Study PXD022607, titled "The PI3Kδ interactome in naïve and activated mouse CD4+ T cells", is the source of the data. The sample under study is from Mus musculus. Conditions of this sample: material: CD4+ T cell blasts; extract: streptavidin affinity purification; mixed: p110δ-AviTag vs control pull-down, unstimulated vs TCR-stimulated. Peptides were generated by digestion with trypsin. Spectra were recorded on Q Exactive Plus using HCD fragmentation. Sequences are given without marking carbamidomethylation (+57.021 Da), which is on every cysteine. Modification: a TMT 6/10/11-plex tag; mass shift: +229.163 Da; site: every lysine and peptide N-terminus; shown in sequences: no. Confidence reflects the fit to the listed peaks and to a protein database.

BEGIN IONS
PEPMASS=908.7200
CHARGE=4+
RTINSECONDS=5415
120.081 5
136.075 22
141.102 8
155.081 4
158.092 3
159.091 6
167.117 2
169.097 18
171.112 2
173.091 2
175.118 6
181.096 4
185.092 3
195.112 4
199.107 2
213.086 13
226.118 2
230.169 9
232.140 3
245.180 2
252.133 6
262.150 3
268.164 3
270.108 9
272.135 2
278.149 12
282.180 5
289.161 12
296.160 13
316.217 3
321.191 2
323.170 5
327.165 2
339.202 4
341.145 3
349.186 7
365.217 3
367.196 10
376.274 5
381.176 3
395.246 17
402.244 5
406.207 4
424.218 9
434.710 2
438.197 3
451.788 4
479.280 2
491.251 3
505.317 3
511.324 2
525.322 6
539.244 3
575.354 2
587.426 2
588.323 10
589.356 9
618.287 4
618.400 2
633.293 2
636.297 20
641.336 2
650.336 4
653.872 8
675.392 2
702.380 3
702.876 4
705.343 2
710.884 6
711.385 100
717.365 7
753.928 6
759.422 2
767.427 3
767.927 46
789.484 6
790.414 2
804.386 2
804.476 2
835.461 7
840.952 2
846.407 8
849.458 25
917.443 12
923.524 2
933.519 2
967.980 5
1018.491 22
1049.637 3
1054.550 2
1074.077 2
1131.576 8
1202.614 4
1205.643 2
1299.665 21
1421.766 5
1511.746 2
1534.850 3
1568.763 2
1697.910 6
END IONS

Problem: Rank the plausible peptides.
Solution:
1. KSDLFQEDLYPPTAGPDPALTAEEWLGGR (99%)

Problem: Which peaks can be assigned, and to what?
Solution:
175.118 → y1
232.140 → y2
289.161 → y3
402.244 → y4
588.323 → y5
717.365 → y6
846.407 → y7
917.443 → y8
1018.491 → y9
1131.576 → y10
1202.614 → y11
1299.665 → y12
650.336 → y12++
1511.746 → y14
1568.763 → y15
967.980 → y19++
587.426 → b1
789.484 → b3
395.246 → b3++
451.788 → b4++
1049.637 → b5
525.322 → b5++
589.356 → b6++
653.872 → b7++
1421.766 → b8
711.385 → b8++
1534.850 → b9
767.927 → b9++
1697.910 → b10
849.458 → b10++
158.092 → y1-NH3
272.135 → y3-NH3
641.336 → y12-H2O++
702.380 → b8-H2O++
702.876 → b8-NH3++
840.952 → b10-NH3++
141.102 → int PA-CO
155.081 → int GP
167.117 → int PP-CO
169.097 → int PA
171.112 → int LG
173.091 → int TA
181.096 → int PT-H2O
185.092 → int PD-CO
195.112 → int PP
199.107 → int PT
213.086 → int PD
226.118 → int AGP
270.108 → int GPD
278.149 → int PPT-H2O
282.180 → int PAL
296.160 → int PPT
327.165 → int PTAG
341.145 → int AGPD
367.196 → int PPTA
381.176 → int PDPA
424.218 → int PPTAG
539.244 → int PTAGPD
120.081 → imm(F)
136.075 → imm(Y)
159.091 → imm(W)
230.169 → cleaved tag